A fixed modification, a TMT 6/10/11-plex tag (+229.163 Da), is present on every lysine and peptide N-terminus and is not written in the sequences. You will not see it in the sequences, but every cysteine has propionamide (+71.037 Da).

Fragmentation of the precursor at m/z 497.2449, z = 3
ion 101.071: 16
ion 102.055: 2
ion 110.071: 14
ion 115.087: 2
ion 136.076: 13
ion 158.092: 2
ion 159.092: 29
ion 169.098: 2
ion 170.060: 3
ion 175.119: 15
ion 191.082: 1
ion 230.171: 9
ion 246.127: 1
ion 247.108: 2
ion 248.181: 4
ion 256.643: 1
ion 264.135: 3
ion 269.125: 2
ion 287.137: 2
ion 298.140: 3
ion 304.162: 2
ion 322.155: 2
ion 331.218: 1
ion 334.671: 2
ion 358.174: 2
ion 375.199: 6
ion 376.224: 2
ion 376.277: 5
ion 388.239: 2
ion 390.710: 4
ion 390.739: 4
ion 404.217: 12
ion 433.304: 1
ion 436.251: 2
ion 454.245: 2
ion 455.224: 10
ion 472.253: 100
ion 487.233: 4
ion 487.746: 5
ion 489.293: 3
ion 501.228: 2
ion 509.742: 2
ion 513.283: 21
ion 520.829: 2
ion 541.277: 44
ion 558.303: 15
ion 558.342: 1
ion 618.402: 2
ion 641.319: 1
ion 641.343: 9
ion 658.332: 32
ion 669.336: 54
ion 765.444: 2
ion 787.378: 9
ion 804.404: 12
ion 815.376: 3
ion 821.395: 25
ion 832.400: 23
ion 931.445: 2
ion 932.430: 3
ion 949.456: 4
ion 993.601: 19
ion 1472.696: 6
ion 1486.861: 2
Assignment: CHQYWPAER
ID confidence: secure
Not ruled out: none found
Calculated mass: 1488.7135 Da | Mass error: -0.4 ppm | Bonds covered: 8 of 8 | Measured neutral mass: 1488.713 Da | Order taken from the database: none
Fragment matches:
472.253	y_4
669.336	b_3
541.277	b_2
658.332	y_5
159.092	immonium W
821.395	y_6
832.400	b_4
513.283	a_2
101.071	immonium Q
175.119	y_1
110.071	immonium H
136.076	immonium Y
404.217	b_1
804.404	a_4
455.224	y_4-NH3
641.343	a_3
230.171	whole tag
375.199	y_3
949.456	y_7
932.430	y_7-NH3
815.376	b_4-NH3
298.140	PAE internal
509.742	b_5^2+
169.098	PA internal
931.445	y_7-H2O
358.174	y_3-NH3
287.137	y_2-NH3
304.162	y_2
102.055	immonium E
501.228	b_5-NH3^2+
376.224	a_1
158.092	y_1-NH3
454.245	y_4-H2O

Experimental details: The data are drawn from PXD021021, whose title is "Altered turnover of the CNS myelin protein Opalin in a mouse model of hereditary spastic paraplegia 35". The biological material was derived from Mus musculus. Recorded for this sample: material: brain myelin; mixed conditions: wild type and FA2H knockout at 6, 13 and 17 months. Digestion: trypsin. Which instrument? LTQ Orbitrap Velos. These are deconvoluted peaks, so an ion of higher charge, the precursor included, can appear at its 1+ m/z.